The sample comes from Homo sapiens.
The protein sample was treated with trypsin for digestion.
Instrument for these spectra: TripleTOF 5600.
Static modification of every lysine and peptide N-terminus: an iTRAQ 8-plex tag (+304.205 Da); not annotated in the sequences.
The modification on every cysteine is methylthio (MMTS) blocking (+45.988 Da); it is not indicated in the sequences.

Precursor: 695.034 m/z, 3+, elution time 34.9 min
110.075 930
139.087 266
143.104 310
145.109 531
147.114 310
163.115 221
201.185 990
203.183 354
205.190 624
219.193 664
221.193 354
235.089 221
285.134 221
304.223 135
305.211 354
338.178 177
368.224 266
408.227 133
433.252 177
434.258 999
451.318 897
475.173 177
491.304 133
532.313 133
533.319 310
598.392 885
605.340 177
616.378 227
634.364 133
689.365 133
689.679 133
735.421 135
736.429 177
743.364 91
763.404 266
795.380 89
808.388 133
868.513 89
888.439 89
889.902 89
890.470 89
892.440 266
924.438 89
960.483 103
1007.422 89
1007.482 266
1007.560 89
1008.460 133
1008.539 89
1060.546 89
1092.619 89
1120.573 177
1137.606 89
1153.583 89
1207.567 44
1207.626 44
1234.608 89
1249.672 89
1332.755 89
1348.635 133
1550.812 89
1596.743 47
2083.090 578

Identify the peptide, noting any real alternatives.
EVTEEDLNNHFK 99%

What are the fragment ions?
305.211 [whole tag] | 368.224 [y3^2] | 434.258 [b1] | 451.318 [y1] | 533.319 [b2] | 598.392 [y2] | 634.364 [b3] | 689.365 [precursor-NH3^3] | 735.421 [a4] | 743.364 [b10^2] | 763.404 [b4] | 808.388 [b11-NH3^2] | 892.440 [b5] | 1007.482 [b6] | 1120.573 [b7] | 1234.608 [b8] | 1348.635 [b9] | 2083.090 [precursor]